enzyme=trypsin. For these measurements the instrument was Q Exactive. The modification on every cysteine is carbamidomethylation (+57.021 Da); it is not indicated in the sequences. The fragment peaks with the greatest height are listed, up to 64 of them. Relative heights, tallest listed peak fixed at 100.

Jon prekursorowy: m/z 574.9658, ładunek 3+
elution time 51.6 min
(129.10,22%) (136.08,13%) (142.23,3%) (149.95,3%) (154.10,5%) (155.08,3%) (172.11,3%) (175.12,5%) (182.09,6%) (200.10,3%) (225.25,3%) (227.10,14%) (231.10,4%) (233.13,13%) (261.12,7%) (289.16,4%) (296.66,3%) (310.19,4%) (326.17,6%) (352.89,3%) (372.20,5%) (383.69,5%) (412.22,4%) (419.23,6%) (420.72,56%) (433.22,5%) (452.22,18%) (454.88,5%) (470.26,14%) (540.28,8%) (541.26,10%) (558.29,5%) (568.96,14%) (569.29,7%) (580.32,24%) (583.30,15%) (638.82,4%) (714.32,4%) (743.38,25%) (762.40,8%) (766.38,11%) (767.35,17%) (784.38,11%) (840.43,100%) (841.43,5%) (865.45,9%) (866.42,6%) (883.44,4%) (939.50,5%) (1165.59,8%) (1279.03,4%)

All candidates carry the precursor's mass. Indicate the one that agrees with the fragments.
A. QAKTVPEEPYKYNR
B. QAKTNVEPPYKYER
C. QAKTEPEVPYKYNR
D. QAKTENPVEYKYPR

Answer: C (QAKTEPEVPYKYNR).

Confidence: very strong
Assigned peaks: Imm-Y = 136.08, a2 = 172.11, y1 = 175.12, b2-H2O = 182.09, b2 = 200.10, int EP = 227.10, int TE = 231.10, int PY-CO = 233.13, int PY = 261.12, y2 = 289.16, b3-H2O = 310.19, int PEV = 326.17, y5^2 = 372.20, b7-H2O^2 = 383.69, b4-NH3 = 412.22, y6^2 = 420.72, b8-H2O^2 = 433.22, y3 = 452.22, y7^2 = 470.26, b5-H2O = 540.28, b5-NH3 = 541.26, b5 = 558.29, parent-H2O^3 = 568.96, parent-NH3^3 = 569.29, y4 = 580.32, y9^2 = 583.30, y10-H2O^2 = 638.82, y5 = 743.38, y12^2 = 762.40, b7-H2O = 766.38, b7-NH3 = 767.35, b7 = 784.38, y6 = 840.43, b8-H2O = 865.45, b8-NH3 = 866.42, b8 = 883.44, y7 = 939.50, y9 = 1165.59